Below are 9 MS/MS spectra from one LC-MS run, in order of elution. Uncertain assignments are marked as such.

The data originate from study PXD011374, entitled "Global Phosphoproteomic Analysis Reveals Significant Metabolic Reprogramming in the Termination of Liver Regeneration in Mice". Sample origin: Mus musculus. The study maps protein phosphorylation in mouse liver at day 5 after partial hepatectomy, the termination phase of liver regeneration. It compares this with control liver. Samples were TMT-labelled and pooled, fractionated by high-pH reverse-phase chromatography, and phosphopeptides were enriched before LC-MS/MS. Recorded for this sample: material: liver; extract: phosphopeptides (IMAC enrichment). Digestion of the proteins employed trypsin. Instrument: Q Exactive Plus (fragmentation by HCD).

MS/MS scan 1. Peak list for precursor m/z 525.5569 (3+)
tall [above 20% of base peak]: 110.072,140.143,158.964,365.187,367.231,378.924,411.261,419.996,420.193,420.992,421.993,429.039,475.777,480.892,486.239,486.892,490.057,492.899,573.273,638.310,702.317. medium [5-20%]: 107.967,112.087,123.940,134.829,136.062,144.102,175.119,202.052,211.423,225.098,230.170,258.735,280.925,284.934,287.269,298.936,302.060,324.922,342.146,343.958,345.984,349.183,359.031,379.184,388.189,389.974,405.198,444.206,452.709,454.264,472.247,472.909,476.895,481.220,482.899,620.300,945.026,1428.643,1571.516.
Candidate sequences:
1. [+229.1629]-HSS[+79.9663]N[+0.9840]HESHSSR, very likely
Mods: a TMT 6/10/11-plex tag on the N-terminus, phosphorylation on S3 and deamidation on N4 | Calculated mass: 1573.6474 Da
Ion assignments:
  175.119 y1+ +R
  349.183 y3+ +SS
  486.239 y4+ +H
  573.273 y5+ +S
  702.317 y6+ +E
  420.193 y7++ +H
  367.231 b1+ +[+229.1629]-H
  454.264 b2+ +S
  638.310 b4-H3PO4+
  388.189 b5-H3PO4++
  452.709 b6-H3PO4++
  492.899 prec-H3PO4+++
  110.072 H immonium
  112.087 R-NH3 immonium
  230.170 cleaved tag

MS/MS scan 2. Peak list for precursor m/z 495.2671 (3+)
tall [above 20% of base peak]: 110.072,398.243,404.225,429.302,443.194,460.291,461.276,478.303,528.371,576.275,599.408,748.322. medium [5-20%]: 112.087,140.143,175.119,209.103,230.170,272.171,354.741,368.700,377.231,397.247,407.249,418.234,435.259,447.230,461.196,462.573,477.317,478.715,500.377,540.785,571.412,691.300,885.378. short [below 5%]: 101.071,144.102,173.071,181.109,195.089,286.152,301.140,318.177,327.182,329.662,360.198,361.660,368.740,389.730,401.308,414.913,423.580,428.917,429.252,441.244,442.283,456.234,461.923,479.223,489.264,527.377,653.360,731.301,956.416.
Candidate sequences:
1. K[+229.1629]AVAHGDGDTQR, very likely
Mods: a TMT 6/10/11-plex tag on K1 | Calculated mass: 1482.7742 Da | Protein: Fatty acid synthase (Fasn, P19096)
Ion assignments:
  175.119 y1+ +R
  404.225 y3+ +TQ
  576.275 y5+ +GD
  691.300 y6+ +D
  748.322 y7+ +G
  885.378 y8+ +H
  443.194 y8++
  956.416 y9+ +A
  478.715 y9++
  429.302 b2+ +K[+229.1629]A
  528.371 b3+ +V
  599.408 b4+ +A
  368.740 b5++ +H
  397.247 b6++ +G
  540.785 b9++ +DGD
  286.152 y2-NH3+
  731.301 y7-NH3+
  401.308 a2+
  500.377 a3+
  571.412 a4+
  489.264 prec-H2O+++
  181.109 int. AH-CO
  195.089 int. HG
  209.103 int. AH
  101.071 Q immonium
  110.072 H immonium
  112.087 R-NH3 immonium
  230.170 cleaved tag

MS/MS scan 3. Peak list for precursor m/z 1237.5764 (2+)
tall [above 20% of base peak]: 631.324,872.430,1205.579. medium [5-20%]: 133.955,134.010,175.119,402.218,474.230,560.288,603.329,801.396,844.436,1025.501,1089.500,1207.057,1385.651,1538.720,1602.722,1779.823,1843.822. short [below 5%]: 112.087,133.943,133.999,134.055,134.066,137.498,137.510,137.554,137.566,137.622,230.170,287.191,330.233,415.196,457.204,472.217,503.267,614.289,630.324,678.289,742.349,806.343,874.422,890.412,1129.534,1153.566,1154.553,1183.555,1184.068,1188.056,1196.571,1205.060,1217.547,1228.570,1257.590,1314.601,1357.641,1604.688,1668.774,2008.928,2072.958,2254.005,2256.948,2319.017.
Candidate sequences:
1. [+229.1629]-GDTGAP[+15.9949]GAP[+15.9949]GSQGAP[+15.9949]GLQGM[+15.9949]P[+15.9949]GER, likely
Ion assignments:
  175.119 y1+ +R
  474.230 y4+ +P[+15.9949]GE
  678.289 y6+ +GM[+15.9949]
  806.343 y7+ +Q
  1089.500 y10+ +P[+15.9949]GL
  1217.547 y12+ +GA
  1602.722 y16+
  1843.822 y19+ +P[+15.9949]GA
  287.191 b1+ +[+229.1629]-G
  402.218 b2+ +D
  503.267 b3+ +T
  560.288 b4+ +G
  631.324 b5+ +A
  801.396 b7+ +P[+15.9949]G
  872.430 b8+ +A
  1129.534 b11+ +P[+15.9949]GS
  1257.590 b12+ +Q
  1314.601 b13+ +G
  1385.651 b14+ +A
  457.204 y4-NH3+
  614.289 y6-CH4SO+
  742.349 y7-CH4SO+
  1025.501 y10-CH4SO+
  1153.566 y12-CH4SO+
  1538.720 y16-CH4SO+
  2008.928 y22-CH4SO+
  1779.823 b18-NH3+
  603.329 a5+
  844.436 a8+
  1205.579 prec-CH4SO++
  1228.570 prec-H2O++
  112.087 R-NH3 immonium
  230.170 cleaved tag

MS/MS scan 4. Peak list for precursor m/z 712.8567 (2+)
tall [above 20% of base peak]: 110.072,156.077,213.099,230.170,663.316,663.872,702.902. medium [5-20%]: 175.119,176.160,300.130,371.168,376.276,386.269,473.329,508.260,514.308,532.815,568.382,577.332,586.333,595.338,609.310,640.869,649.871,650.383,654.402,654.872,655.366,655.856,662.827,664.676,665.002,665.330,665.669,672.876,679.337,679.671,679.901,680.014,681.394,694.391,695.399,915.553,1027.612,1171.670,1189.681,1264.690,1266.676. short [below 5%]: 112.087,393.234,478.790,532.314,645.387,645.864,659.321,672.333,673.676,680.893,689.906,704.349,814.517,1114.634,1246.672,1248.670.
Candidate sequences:
1. [+229.1629]-RLS[+79.9663]STSLASGH, toss-up
2. [+229.1629]-RLSS[+79.9663]TSLASGH, long shot
3. [+229.1629]-RLSST[+79.9663]SLASGH, long shot
4. [+229.1629]-RLSSTS[+79.9663]LASGH, long shot
Positional isomers that this scan does not fully resolve.
Protein: Serine/threonine-protein kinase D2 (Prkd2, Q8BZ03)
Ion assignments (first sequence):
  156.077 y1+ +H
  213.099 y2+ +G
  300.130 y3+ +S
  371.168 y4+ +A
  672.333 y7+ +TSL
  386.269 b1+ +[+229.1629]-R
  568.382 b3-H3PO4+
  478.790 b7-H3PO4++
  1027.612 b8-H3PO4+
  514.308 b8-H3PO4++
  1114.634 b9-H3PO4+
  1171.670 b10-H3PO4+
  586.333 b10-H3PO4++
  663.872 prec-H3PO4++
  704.349 prec-NH3++
  110.072 H immonium
  112.087 R-NH3 immonium
  230.170 cleaved tag

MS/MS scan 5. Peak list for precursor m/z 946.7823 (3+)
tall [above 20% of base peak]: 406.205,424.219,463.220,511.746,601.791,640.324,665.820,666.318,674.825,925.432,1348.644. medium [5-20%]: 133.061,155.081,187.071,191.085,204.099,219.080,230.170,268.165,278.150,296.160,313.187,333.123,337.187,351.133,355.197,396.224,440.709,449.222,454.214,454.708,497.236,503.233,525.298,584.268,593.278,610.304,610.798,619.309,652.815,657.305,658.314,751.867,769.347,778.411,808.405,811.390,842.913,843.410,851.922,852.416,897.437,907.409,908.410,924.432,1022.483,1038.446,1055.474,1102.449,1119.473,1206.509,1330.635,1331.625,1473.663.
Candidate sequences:
1. [+229.1629]-GPTQM[+15.9949]PC[+57.0215]NSLQPEQVDSFQSSPR selected as M+3, long shot
2. [+229.1629]-MNMNMGVNVAAHHGPGAFFRYMR selected as M+1, long shot
The evidence is split between these peptides.
Ion assignments (first sequence):
  808.405 y7+
  1022.483 y9+ +VD
  511.746 y9++
  1331.625 b10+
  503.233 y9-NH3++
  230.170 cleaved tag

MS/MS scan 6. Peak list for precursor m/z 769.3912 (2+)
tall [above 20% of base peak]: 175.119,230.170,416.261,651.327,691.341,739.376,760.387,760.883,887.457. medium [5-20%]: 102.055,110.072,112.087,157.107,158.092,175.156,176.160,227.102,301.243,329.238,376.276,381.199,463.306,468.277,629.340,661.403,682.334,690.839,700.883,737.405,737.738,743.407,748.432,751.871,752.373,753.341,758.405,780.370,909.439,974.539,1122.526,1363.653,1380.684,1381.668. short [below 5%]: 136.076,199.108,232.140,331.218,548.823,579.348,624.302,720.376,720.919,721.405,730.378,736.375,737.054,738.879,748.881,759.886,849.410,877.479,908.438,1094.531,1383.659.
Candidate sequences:
1. [+229.1629]-VNADEVGGEALGR with a sodium ion in place of a proton (+21.982 Da); the site is not settled, very likely
Ion assignments:
  175.119 y1+ +R
  232.140 y2+ +G
  416.261 y4+ +AL
  887.457 y9+
  329.238 b1+ +[+229.1629]-V
  651.327 b4+ +NAD[+21.9819]
  780.370 b5+ +E
  1122.526 b9+
  1363.653 b12+ +ALG
  157.107 y1-H2O+
  158.092 y1-NH3+
  301.243 a1+
  752.373 a5+
  1094.531 a9+
  760.387 prec-H2O++
  760.883 prec-NH3++
  102.055 E immonium
  112.087 R-NH3 immonium
  230.170 cleaved tag

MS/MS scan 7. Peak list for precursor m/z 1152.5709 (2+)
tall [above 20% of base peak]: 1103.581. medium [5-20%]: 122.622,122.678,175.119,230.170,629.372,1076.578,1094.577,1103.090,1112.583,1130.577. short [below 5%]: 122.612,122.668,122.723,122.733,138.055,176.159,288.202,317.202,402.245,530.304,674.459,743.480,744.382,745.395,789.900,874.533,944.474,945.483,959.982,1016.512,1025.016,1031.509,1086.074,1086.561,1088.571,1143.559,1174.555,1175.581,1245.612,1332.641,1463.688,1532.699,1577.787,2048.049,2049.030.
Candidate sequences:
1. [+229.1629]-SK[+229.1629]S[+79.9663]MSDVSAEDVQNLR, near certain
Mods: a TMT 6/10/11-plex tag on the N-terminus, a TMT 6/10/11-plex tag on K2 and phosphorylation on S3 | Calculated mass: 2303.1234 Da | Protein: LIM domain only 7 (Lmo7, A0AAQ4VMW3)
Ion assignments:
  175.119 y1+ +R
  288.202 y2+ +L
  402.245 y3+ +N
  530.304 y4+ +Q
  629.372 y5+ +V
  944.474 y8+ +AED
  1031.509 y9+ +S
  1130.577 y10+ +V
  1245.612 y11+ +D
  1332.641 y12+ +S
  1463.688 y13+ +M
  317.202 b1+ +[+229.1629]-S
  674.459 b2+ +K[+229.1629]
  1174.555 b6+
  1532.699 y14-H3PO4+
  945.483 y15-H3PO4++
  743.480 b3-H3PO4+
  1076.578 b6-H3PO4+
  1577.787 b11-H3PO4+
  959.982 b14-H3PO4++
  1103.581 prec-H3PO4++
  1143.559 prec-H2O++
  230.170 cleaved tag

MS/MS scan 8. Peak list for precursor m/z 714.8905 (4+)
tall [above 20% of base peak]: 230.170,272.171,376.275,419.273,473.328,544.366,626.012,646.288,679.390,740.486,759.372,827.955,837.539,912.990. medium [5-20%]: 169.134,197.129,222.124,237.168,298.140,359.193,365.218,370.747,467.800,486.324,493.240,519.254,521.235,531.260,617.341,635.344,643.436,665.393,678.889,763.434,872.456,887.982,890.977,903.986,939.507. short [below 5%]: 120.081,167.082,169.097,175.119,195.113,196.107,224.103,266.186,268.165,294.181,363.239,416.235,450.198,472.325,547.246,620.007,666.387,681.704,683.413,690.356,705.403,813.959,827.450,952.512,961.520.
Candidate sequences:
1. [+229.1629]-ADDDIIQK[+229.1629]PAETS[+79.9663]PPPVAPK[+229.1629], likely
2. [+229.1629]-ADDDIIQK[+229.1629]PAET[+79.9663]SPPPVAPK[+229.1629], long shot
Positional isomers that this scan does not fully resolve.
Protein: Cordon-bleu protein-like 1 (Cobll1, Q3UMF0)
Ion assignments (first sequence):
  376.275 y1+ +K[+229.1629]
  473.328 y2+ +P
  237.168 y2++
  544.366 y3+ +A
  643.436 y4+ +V
  740.486 y5+ +P
  370.747 y5++
  837.539 y6+ +P
  419.273 y6++
  467.800 y7++ +P
  416.235 b2+ +[+229.1629]-AD
  531.260 b3+ +D
  646.288 b4+ +D
  759.372 b5+ +I
  872.456 b6+ +I
  679.390 b8++ +QK[+229.1629]
  763.434 b10++ +PA
  827.955 b11++ +E
  912.990 b13-H3PO4++
  961.520 b14-H3PO4++
  169.097 int. PA
  169.134 int. PV-CO
  195.113 int. PP
  197.129 int. PV
  268.165 int. PVA
  294.181 int. PPV
  298.140 int. PAE
  365.218 int. PPVA
  486.324 int. QK[+229.1629]
  230.170 cleaved tag

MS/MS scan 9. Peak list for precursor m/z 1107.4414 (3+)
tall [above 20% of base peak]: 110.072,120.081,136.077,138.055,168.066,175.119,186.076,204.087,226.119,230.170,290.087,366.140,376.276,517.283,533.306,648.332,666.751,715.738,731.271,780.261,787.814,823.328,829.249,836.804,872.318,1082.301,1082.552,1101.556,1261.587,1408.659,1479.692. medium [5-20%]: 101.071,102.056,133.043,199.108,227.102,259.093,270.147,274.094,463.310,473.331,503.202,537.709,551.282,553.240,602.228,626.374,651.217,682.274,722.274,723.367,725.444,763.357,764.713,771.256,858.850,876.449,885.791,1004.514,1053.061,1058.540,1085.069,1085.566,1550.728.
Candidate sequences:
1. [+229.1629]-ATDS[+79.9663]HS[+79.9663]DS[+79.9663]EEELAAFC[+57.0215]PQLDDSTVAR, very likely
Mods: a TMT 6/10/11-plex tag on the N-terminus, phosphorylation on S4, phosphorylation on S6, phosphorylation on S8 and carbamidomethylation on C16 | Calculated mass: 3319.2869 Da | Protein: Reticulophagy regulator 3 (Retreg3, Q9CQV4)
Ion assignments:
  175.119 y1+ +R
  533.306 y5+
  648.332 y6+ +D
  763.357 y7+ +D
  876.449 y8+ +L
  1101.556 y10+ +PQ
  551.282 y10++
  1261.587 y11+ +C[+57.0215]
  1408.659 y12+ +F
  1479.692 y13+ +A
  1550.728 y14+ +A
  517.283 b3+ +[+229.1629]-ATD
  829.249 b11++
  885.791 b12++ +L
  723.367 b5-H3PO4+
  503.202 b7-H3PO4++
  651.217 b9-H3PO4++
  715.738 b10-H3PO4++
  780.261 b11-H3PO4++
  836.804 b12-H3PO4++
  872.318 b13-H3PO4++
  226.119 int. PQ
  259.093 int. EE
  101.071 Q immonium
  102.056 E immonium
  110.072 H immonium
  120.081 F immonium
  133.043 C(cam) immonium
  230.170 cleaved tag